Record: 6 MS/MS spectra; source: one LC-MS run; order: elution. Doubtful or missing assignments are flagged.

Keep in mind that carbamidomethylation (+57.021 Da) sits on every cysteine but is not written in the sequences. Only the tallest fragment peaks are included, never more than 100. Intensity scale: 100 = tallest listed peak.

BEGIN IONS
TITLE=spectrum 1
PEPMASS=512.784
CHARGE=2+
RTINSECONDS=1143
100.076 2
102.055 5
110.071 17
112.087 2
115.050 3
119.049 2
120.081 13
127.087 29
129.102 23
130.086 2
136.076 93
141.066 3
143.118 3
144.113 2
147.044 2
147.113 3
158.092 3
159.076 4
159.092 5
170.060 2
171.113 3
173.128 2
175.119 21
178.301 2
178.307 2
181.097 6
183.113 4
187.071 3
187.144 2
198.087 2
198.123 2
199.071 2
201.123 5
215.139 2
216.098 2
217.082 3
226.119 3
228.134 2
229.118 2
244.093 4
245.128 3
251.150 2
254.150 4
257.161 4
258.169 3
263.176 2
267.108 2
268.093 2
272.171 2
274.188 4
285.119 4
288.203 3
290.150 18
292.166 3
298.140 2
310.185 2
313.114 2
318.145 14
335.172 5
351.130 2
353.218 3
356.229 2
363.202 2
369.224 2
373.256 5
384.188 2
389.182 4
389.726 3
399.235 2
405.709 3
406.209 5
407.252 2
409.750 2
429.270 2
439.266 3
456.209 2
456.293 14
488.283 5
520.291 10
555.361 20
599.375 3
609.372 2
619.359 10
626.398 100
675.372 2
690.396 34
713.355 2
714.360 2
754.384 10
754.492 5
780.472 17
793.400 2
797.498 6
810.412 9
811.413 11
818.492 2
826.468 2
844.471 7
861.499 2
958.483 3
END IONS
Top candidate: YK[Carbamyl]AVM[Oxidation]VVR - likely; alternatively [Carbamyl]-YKAVM[Oxidation]VVR - long shot
Positional isomers that this scan does not fully resolve.
Annotation (best match):
y6-CH4SO	626.40
imm(Y)	136.08
y6	690.40
y1	175.12
y5-CH4SO	555.36
b2-NH3	318.15
y4-CH4SO	456.29
y4	520.29
y5	619.36
y7-NH3	844.47
y7-CH4SO	797.50
y3	373.26
b2	335.17
b3	406.21
y2	274.19
b3-NH3	389.18
y2-NH3	257.16
y1-NH3	158.09
imm(R-NH3)	112.09
y5++	310.19
y7	861.50
y3-NH3	356.23

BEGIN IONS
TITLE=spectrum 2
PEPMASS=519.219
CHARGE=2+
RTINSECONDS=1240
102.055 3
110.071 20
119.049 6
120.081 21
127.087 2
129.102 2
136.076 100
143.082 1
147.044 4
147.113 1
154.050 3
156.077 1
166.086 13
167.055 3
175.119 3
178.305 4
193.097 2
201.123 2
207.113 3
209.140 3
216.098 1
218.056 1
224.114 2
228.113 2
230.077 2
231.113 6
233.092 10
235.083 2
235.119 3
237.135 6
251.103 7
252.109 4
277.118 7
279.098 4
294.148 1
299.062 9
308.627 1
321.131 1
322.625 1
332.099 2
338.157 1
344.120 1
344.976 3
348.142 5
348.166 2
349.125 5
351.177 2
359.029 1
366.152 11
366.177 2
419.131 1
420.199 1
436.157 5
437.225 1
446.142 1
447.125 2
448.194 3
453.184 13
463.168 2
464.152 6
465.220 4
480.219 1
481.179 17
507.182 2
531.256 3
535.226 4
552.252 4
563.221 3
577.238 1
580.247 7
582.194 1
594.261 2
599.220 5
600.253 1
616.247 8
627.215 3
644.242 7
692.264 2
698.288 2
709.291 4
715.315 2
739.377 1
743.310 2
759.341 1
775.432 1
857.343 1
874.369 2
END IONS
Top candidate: YDNNHVEF - very likely
Molecular formula: C46H60N12O16
Matched intensity: 61%
Bonds covered: 6 of 7
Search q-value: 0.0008
Termini: one end was not made by the enzyme
Annotation:
imm(Y)	136.08
imm(F)	120.08
imm(H)	110.07
int DNNH	481.18
y1	166.09
int NNH	366.15
a5	616.25
a2	251.10
y2-H2O	277.12
b5	644.24
int HV	237.14
int NH	252.11
int NNHV	465.22
b2	279.10
int HV-CO	209.14
b5-NH3	627.22
y4	531.26
imm(E)	102.06
int HVE-H2O	348.17
int NHV	351.18
int NH-CO	224.11
y7	874.37
int HVE	366.18
b6	743.31
int DN	230.08
a6	715.32
b4	507.18
y6	759.34
int DNN	344.12
b5++	322.63
int NHVE	480.22
y7-NH3	857.34

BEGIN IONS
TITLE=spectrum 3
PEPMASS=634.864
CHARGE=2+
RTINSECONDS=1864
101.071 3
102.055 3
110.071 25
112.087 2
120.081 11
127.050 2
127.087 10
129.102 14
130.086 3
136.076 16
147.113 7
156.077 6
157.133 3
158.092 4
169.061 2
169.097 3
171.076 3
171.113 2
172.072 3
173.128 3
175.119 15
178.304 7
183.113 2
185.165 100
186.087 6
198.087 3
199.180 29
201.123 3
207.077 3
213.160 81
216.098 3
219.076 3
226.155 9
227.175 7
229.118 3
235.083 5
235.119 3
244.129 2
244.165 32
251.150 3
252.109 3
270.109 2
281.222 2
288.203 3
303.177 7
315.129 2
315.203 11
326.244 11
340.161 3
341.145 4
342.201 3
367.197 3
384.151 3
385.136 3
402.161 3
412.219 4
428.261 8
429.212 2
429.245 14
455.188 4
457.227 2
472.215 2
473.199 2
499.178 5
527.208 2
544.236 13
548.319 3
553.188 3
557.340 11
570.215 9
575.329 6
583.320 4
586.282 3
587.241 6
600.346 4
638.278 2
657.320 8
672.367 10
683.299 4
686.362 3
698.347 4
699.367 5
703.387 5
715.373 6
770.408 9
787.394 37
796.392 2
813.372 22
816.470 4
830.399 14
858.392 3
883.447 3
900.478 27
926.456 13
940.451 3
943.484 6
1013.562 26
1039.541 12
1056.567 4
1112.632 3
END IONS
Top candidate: LVLIDDK[Carbamyl]NAPK - very likely
Molecular formula: C56H97N15O18
Matched intensity: 52%
Bonds covered: 9 of 10
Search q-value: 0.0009
Annotation:
a2	185.17
b2	213.16
y2	244.17
int LI-CO	199.18
y7-NH3	813.37
y7	830.40
y4	429.25
y1-H2O	129.10
y8-NH3	926.46
y9-NH3	1039.54
b3	326.24
y3	315.20
y2-H2O	226.16
int LI	227.18
y1	147.11
y8	943.48
int NA	186.09
y6	715.37
int NA-CO	158.09
y6-NH3	698.35
y9	1056.57
y5-NH3	583.32
y4-NH3	412.22
y5	600.35
int AP	169.10
int ID	229.12
int LID	342.20
int DDK[Carbamyl]	402.16
y1-NH3	130.09
int ID-CO	201.12
int DK[Carbamyl]NA	472.22
int LIDD	457.23

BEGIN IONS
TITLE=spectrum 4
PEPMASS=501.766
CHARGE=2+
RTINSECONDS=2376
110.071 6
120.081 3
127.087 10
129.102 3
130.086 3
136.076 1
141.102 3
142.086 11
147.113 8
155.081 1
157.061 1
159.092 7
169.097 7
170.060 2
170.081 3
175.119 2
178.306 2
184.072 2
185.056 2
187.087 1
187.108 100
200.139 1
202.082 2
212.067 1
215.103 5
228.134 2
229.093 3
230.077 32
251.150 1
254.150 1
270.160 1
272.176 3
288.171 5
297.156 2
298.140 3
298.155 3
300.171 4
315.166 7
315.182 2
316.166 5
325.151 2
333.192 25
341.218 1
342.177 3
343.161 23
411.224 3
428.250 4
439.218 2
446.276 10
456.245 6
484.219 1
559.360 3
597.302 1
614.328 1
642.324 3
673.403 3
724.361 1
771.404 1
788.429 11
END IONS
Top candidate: DVN[Deamidated]NILWK - very likely; alternatively DVNN[Deamidated]ILWK - long shot
Positional isomers that this scan does not fully resolve.
Molecular formula: C46H71N11O14
Matched intensity: 72%
Bonds covered: 6 of 7
Annotation (best match):
a2	187.11
int N[Deamidated]N	230.08
y2	333.19
int N[Deamidated]NI	343.16
y6	788.43
y3	446.28
y1	147.11
imm(W)	159.09
int N[Deamidated]NIL	456.25
y2-NH3	316.17
b2	215.10
int LW	300.17
y1-NH3	130.09
y1-H2O	129.10
int LW-CO	272.18
y4	559.36
y5	673.40
y2-H2O	315.18
int NI	228.13
int N[Deamidated]N-CO	202.08
int NIL	341.22
y6-NH3	771.40
int NI-CO	200.14

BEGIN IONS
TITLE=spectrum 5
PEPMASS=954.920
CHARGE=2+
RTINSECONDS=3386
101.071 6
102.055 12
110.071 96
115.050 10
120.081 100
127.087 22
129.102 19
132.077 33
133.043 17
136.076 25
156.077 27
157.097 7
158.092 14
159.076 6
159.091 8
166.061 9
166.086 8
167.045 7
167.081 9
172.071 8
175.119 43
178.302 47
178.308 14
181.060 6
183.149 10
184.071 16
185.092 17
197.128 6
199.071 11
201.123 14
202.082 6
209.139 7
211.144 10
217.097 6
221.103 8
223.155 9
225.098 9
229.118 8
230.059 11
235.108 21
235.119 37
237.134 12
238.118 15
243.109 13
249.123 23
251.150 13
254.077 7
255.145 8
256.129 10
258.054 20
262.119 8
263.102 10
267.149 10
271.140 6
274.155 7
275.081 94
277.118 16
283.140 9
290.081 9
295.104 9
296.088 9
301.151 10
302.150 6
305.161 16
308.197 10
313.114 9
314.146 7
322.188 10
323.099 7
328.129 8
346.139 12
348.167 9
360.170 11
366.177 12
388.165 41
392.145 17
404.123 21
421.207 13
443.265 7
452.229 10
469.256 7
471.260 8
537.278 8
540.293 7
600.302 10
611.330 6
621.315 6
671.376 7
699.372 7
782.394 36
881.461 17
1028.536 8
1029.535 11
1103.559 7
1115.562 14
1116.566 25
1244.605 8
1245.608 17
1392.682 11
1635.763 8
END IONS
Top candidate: NCENFESFVGNAAFFR - near certain
Molecular formula: C85H117N23O26S
Matched intensity: 32%
Bonds covered: 12 of 15
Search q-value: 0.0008
Termini: one end was not made by the enzyme
Annotation:
imm(F)	120.08
b2	275.08
y1	175.12
y7	782.39
b3	404.12
b2-NH3	258.05
y8	881.46
imm(C(cam))	133.04
y2-NH3	305.16
y10	1115.56
y1-NH3	158.09
int GNA	243.11
imm(E)	102.06
y3-NH3	452.23
y2	322.19
y9	1028.54
y11	1244.61
int GNAA	314.15
y3	469.26
y4	540.29
y5	611.33
int VGN	271.14

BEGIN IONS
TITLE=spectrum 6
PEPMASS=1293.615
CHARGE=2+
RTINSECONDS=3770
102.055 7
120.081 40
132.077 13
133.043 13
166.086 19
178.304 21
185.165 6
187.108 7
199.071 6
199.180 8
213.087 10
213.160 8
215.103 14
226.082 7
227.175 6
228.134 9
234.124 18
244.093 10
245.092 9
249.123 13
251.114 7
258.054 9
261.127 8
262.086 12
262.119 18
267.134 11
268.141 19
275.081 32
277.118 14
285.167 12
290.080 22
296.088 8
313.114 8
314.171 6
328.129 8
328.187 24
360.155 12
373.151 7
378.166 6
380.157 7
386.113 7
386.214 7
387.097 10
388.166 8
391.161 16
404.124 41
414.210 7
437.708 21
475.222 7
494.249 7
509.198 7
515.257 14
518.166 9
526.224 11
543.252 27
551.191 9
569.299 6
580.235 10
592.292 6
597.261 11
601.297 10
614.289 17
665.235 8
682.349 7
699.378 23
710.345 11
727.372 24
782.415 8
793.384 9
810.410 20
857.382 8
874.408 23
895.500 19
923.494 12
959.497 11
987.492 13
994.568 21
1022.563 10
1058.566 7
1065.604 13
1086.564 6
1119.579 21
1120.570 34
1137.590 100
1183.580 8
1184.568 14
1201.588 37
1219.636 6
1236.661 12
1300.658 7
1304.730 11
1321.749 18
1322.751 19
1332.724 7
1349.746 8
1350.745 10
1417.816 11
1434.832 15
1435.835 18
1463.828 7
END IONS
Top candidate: QREEALM[Oxidation]LVDVLLNCENFETF - near certain
Molecular formula: C112H176N28O38S2
Matched intensity: 54%
Bonds covered: 12 of 20
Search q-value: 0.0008
Termini: one end was not made by the enzyme
Annotation:
b10-CH4SO	1137.59
int NCE	404.12
imm(F)	120.08
b10	1201.59
b4	543.25
int LVD	328.19
b6	727.37
b7	874.41
a6	699.38
b7-CH4SO	810.41
y1	166.09
b2-NH3	268.14
b5	614.29
int ENF	391.16
b10-NH3	1184.57
a4	515.26
y2-H2O	249.12
imm(C(cam))	133.04
b8	987.49
b2	285.17
b8-CH4SO	923.49
b11-CH4SO	1236.66
b5-NH3	597.26
y2	267.13
a8	959.50
b6-NH3	710.35
b4-NH3	526.22
b12-CH4SO isotope	1350.75
b9-CH4SO	1022.56
b10++	601.30
int CENF	551.19
int NCEN	518.17
b12-CH4SO	1349.75
int LNC	388.17
b10-H2O	1183.58
b7-NH3	857.38
int ENF-H2O	373.15
a9	1058.57
imm(E)	102.06
b3	414.21
a3	386.21
int NCE-H2O	386.11
int M[Oxidation]LVD	475.22
b11	1300.66
int EAL	314.17
b9	1086.56
y3-H2O	378.17
b10-H2O++	592.29

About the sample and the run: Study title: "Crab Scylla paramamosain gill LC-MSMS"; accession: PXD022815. The sample under study is from Scylla paramamosain. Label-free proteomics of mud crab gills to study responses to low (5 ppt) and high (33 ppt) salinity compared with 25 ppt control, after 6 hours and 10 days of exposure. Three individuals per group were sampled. For digestion, trypsin was used. Instrument used: Orbitrap Fusion Lumos. Fragmentation used: HCD.